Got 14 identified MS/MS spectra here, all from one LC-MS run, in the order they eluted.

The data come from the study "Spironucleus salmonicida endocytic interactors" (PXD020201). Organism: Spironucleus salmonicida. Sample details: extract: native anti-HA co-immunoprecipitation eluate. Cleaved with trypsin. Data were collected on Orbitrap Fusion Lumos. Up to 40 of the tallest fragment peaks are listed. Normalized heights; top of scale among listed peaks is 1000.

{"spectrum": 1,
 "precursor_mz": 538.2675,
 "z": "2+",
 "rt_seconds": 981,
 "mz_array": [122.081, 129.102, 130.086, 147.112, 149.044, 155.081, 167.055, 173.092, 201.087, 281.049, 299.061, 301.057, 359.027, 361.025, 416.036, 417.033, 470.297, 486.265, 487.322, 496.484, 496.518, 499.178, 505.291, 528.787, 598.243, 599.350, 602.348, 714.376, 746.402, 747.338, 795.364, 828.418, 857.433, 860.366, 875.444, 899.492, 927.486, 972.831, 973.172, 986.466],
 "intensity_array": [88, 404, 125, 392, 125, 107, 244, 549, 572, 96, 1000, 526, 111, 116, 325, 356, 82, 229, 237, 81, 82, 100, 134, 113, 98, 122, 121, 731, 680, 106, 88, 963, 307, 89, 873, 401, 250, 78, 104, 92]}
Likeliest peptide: AEEGSDQVLK
Conf.: confident, 99%
Annotated peaks:
* 129.102 = y1-H2O
* 130.086 = y1-NH3
* 147.112 = y1
* 173.092 = a2
* 201.087 = b2
* 470.297 = y4-NH3
* 487.322 = y4
* 602.348 = y5
* 746.402 = y7
* 857.433 = y8-H2O
* 875.444 = y8
* 986.466 = y9-H2O

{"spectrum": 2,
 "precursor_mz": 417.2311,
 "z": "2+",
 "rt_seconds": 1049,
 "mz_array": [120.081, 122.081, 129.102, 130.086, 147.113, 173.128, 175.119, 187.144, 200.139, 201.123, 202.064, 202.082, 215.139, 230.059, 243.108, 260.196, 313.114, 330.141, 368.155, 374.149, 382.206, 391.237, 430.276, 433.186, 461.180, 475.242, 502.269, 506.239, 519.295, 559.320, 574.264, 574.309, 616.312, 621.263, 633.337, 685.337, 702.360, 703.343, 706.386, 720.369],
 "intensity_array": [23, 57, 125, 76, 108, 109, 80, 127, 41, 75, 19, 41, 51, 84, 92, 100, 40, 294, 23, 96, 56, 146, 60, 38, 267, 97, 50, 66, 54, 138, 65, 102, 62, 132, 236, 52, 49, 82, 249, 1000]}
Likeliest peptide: ISNQMIK
Conf.: confident, 99%
Annotated peaks:
* 129.102 = y1-H2O
* 130.086 = y1-NH3
* 147.113 = y1
* 173.128 = a2
* 201.123 = b2
* 202.082 = int(SN)
* 243.108 = int(NQ)
* 260.196 = y2
* 330.141 = int(SNQ)
* 374.149 = int(NQM)
* 391.237 = y3
* 461.180 = int(SNQM)
* 502.269 = y4-NH3
* 519.295 = y4
* 574.264 = b5
* 616.312 = y5-NH3
* 633.337 = y5
* 702.360 = y6-H2O
* 703.343 = y6-NH3
* 720.369 = y6

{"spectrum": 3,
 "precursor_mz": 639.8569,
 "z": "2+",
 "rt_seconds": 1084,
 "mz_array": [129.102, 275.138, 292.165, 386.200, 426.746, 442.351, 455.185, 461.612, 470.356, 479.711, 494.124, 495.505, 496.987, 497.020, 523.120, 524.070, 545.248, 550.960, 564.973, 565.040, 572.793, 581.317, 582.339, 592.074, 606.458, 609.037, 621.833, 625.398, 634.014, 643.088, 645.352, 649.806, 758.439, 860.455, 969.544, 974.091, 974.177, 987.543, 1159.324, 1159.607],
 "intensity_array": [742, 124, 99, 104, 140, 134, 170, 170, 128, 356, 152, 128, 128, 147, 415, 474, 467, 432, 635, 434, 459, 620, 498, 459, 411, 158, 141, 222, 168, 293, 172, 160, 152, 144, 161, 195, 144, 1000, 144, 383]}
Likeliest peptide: YKTQLLQEQK
Conf.: probable, 90%
Annotated peaks:
* 129.102 = y1-H2O
* 275.138 = b2-NH3
* 292.165 = b2
* 386.200 = y3-H2O
* 645.352 = y5
* 758.439 = y6
* 969.544 = y8-H2O
* 987.543 = y8

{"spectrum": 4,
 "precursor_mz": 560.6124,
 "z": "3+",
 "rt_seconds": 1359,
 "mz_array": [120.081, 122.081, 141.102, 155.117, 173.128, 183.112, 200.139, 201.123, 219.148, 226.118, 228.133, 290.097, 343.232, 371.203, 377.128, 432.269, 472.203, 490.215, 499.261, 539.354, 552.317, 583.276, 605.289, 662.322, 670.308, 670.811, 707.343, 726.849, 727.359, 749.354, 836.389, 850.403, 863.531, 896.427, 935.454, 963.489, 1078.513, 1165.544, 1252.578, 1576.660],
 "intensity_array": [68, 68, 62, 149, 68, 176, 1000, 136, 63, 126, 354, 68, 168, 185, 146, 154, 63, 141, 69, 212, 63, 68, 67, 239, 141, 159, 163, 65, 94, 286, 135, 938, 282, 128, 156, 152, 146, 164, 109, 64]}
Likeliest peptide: NILSSSDITSYQHSK
Conf.: confident, 99%
Annotated peaks:
* 173.128 = int(LS-CO)
* 183.112 = int(LS-H2O)
* 200.139 = a2
* 201.123 = int(LS)
* 228.133 = b2
* 290.097 = int(SSD)
* 371.203 = y3
* 377.128 = int(SSSD)
* 499.261 = y4
* 583.276 = y10 2+
* 662.322 = y5
* 670.308 = y12 2+
* 670.811 = y12 2+ iso1
* 726.849 = y13 2+
* 749.354 = y6
* 850.403 = y7
* 963.489 = y8
* 1078.513 = y9
* 1165.544 = y10
* 1252.578 = y11

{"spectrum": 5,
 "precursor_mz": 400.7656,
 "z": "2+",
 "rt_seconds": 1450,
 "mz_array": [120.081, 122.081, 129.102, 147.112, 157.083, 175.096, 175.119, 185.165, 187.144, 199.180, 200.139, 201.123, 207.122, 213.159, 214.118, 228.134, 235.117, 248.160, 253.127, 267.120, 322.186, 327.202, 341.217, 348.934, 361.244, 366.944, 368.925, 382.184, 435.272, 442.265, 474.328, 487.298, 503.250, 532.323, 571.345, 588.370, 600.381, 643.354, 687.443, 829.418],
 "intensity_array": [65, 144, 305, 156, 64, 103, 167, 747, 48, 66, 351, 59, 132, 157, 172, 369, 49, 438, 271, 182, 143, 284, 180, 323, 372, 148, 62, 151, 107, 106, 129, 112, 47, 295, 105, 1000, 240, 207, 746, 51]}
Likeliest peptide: IVNILTK
Conf.: confident, 99%
Annotated peaks:
* 129.102 = y1-H2O
* 147.112 = y1
* 185.165 = a2
* 200.139 = int(NI-CO)
* 213.159 = b2
* 214.118 = int(VN)
* 228.134 = int(NI)
* 248.160 = y2
* 327.202 = b3
* 341.217 = int(NIL)
* 361.244 = y3
* 442.265 = int(NILT)
* 474.328 = y4
* 571.345 = y5-NH3
* 588.370 = y5
* 687.443 = y6

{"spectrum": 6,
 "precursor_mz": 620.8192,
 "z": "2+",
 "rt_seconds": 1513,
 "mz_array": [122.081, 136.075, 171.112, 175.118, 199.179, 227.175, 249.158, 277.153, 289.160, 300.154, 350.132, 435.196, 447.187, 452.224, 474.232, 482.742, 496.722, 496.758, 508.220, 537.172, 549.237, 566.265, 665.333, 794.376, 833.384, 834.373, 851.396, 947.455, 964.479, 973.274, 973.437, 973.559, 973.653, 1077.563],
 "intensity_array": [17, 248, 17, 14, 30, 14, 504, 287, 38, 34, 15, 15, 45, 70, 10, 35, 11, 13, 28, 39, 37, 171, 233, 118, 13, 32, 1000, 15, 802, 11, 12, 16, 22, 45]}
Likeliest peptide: YLIGEVNYGGR
Conf.: confident, 99%
Annotated peaks:
* 136.075 = Imm-Y
* 171.112 = int(IG)
* 175.118 = y1
* 199.179 = int(LI-CO)
* 227.175 = int(LI)
* 249.158 = a2
* 277.153 = b2
* 289.160 = y3
* 300.154 = int(IGE)
* 435.196 = y4-NH3
* 452.224 = y4
* 474.232 = y9-NH3 2+
* 482.742 = y9 2+
* 549.237 = y5-NH3
* 566.265 = y5
* 665.333 = y6
* 794.376 = y7
* 833.384 = y8-H2O
* 834.373 = y8-NH3
* 851.396 = y8
* 947.455 = y9-NH3
* 964.479 = y9
* 1077.563 = y10

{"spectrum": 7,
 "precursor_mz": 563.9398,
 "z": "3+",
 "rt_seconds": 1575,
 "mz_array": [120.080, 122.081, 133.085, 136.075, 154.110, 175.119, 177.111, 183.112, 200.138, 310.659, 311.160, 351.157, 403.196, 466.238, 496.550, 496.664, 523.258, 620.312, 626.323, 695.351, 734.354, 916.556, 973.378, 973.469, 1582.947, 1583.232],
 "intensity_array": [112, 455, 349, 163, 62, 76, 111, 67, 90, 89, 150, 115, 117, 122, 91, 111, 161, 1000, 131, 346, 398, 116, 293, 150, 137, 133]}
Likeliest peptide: QVGYFITM(+15.99)NPGYAGR
Conf.: probable, 90%
Annotated peaks:
* 120.080 = Imm-F
* 136.075 = Imm-Y
* 175.119 = y1
* 200.138 = a2
* 310.659 = y6 2+
* 466.238 = y4
* 523.258 = y5
* 620.312 = y6
* 734.354 = y7

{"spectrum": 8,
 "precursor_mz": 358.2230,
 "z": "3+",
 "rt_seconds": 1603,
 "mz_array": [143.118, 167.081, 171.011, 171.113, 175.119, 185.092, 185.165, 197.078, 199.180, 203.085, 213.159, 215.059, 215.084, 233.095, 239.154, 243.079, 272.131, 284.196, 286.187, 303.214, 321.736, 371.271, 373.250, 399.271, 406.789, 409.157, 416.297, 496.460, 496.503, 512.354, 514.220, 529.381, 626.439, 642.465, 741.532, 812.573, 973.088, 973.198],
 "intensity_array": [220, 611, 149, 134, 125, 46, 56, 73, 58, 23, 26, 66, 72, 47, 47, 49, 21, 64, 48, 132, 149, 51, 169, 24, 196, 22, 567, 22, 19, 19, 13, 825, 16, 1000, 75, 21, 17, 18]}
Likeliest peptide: EMAVLLLKR
Conf.: confident, 99%
Annotated peaks:
* 143.118 = int(AV-CO)
* 171.113 = int(AV)
* 175.119 = y1
* 185.165 = int(VL-CO)
* 203.085 = int(MA)
* 213.159 = int(VL)
* 233.095 = a2
* 243.079 = b2-H2O
* 284.196 = int(AVL)
* 286.187 = y2-NH3
* 303.214 = y2
* 321.736 = y5 2+
* 371.271 = y6 2+
* 399.271 = y3-NH3
* 406.789 = y7 2+
* 416.297 = y3
* 512.354 = y4-NH3
* 529.381 = y4
* 642.465 = y5
* 741.532 = y6
* 812.573 = y7

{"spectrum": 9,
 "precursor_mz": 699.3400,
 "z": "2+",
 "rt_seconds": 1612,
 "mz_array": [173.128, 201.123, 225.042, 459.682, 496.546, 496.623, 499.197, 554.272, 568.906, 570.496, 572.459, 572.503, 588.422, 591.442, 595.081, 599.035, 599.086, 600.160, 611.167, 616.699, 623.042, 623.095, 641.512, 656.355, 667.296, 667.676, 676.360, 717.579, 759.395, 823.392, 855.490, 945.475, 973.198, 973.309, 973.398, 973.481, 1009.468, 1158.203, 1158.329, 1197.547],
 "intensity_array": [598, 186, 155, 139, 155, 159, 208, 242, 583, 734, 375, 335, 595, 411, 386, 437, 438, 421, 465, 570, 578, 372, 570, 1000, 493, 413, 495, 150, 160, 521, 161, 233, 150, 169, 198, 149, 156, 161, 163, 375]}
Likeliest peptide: SLSTWM(+15.99)TDLTAR
Conf.: probable, 90%
Annotated peaks:
* 173.128 = a2
* 201.123 = b2
* 676.360 = y6
* 759.395 = y7-CH4SO
* 823.392 = y7
* 945.475 = y8-CH4SO
* 1009.468 = y8
* 1197.547 = y10

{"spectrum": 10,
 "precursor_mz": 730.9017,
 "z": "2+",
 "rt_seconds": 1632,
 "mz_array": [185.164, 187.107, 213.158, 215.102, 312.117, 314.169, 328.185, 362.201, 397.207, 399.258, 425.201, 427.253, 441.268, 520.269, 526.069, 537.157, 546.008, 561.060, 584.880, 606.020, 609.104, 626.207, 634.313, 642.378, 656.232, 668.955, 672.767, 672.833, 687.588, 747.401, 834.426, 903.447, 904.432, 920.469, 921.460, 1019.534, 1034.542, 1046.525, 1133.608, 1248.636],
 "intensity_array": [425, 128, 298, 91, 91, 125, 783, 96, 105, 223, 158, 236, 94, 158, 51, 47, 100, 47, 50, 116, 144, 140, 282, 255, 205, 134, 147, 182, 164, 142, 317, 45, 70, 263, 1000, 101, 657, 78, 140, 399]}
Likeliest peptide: IVDVLSSINGTSQK
Conf.: confident, 99%
Annotated peaks:
* 185.164 = a2
* 187.107 = int(VD-CO)
* 213.158 = b2
* 215.102 = int(VD)
* 314.169 = int(VDV)
* 328.185 = b3
* 362.201 = y3
* 399.258 = a4
* 427.253 = b4
* 520.269 = y5
* 634.313 = y6
* 747.401 = y7
* 834.426 = y8
* 903.447 = y9-H2O
* 904.432 = y9-NH3
* 921.460 = y9
* 1034.542 = y10
* 1133.608 = y11
* 1248.636 = y12

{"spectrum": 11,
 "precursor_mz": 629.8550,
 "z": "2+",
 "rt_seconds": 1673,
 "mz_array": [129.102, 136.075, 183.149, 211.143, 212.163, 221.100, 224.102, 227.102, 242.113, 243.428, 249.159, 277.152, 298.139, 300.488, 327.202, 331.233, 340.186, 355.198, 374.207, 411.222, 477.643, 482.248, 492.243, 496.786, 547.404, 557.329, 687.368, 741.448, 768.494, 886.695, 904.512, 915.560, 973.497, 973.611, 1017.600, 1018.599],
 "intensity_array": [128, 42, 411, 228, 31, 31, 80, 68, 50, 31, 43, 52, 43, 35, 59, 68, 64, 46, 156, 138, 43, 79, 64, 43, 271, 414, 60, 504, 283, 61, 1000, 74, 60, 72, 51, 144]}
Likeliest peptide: GSPIYLAPEIAK
Conf.: probable, 90%
Annotated peaks:
* 129.102 = y1-H2O
* 136.075 = Imm-Y
* 183.149 = int(PI-CO)
* 211.143 = int(PI)
* 224.102 = b3-H2O
* 227.102 = int(PE)
* 242.113 = b3
* 249.159 = int(IY-CO)
* 277.152 = int(IY)
* 298.139 = int(APE)
* 327.202 = a4
* 331.233 = y3
* 340.186 = int(PEI)
* 355.198 = b4
* 374.207 = int(PIY)
* 411.222 = int(LAPE)
* 557.329 = y5
* 741.448 = y7
* 904.512 = y8
* 1017.600 = y9

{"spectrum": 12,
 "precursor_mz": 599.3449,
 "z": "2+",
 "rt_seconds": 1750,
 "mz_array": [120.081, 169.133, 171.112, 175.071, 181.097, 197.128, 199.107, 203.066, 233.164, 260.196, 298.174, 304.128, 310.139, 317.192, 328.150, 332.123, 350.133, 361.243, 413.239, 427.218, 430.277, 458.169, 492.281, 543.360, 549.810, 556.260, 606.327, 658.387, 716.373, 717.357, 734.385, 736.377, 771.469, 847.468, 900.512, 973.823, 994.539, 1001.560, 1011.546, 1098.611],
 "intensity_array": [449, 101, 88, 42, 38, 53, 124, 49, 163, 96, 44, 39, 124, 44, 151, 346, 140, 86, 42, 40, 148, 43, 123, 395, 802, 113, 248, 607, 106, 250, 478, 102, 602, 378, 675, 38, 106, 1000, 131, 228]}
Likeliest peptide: VPTEIDLLAAR
Conf.: confident, 99%
Annotated peaks:
* 169.133 = a2
* 171.112 = int(PT-CO)
* 181.097 = int(PT-H2O)
* 197.128 = b2
* 199.107 = int(PT)
* 298.174 = b3
* 310.139 = int(PTE-H2O)
* 317.192 = y3
* 328.150 = int(PTE)
* 413.239 = int(DLLA)
* 427.218 = b4
* 430.277 = y4
* 492.281 = y9-H2O 2+
* 543.360 = y5
* 549.810 = y10 2+
* 556.260 = int(PTEID)
* 658.387 = y6
* 771.469 = y7
* 900.512 = y8
* 1001.560 = y9
* 1098.611 = y10
Likely also present: DSFIQNMTLK/2 at m/z 598.80, with b2 203.066, y2 260.196, b3 350.133, y3 361.243, y5 606.327, y6 734.385, y7 847.468, y8 994.539

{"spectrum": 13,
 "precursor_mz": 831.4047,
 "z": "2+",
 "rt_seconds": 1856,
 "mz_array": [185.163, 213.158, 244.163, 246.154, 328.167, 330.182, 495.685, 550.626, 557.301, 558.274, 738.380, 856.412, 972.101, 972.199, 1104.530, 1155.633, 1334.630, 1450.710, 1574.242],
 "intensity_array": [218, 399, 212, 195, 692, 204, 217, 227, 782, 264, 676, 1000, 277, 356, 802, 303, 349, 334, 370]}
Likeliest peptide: MPVMVFTPSDVPDAR
Conf.: probable, 90%
Annotated peaks:
* 246.154 = y2
* 328.167 = b3
* 330.182 = int(VMV)
* 557.301 = y5
* 558.274 = b5
* 856.412 = y8
* 1104.530 = y10
* 1334.630 = y12

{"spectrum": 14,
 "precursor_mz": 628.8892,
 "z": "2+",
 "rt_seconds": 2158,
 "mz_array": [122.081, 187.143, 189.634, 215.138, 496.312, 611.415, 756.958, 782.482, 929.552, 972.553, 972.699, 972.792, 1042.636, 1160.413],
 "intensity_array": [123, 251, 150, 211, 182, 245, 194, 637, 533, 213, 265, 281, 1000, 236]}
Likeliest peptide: TILFGNPLLIR
Conf.: probable, 90%
Annotated peaks:
* 187.143 = a2
* 215.138 = b2
* 611.415 = y5
* 782.482 = y7
* 929.552 = y8
* 1042.636 = y9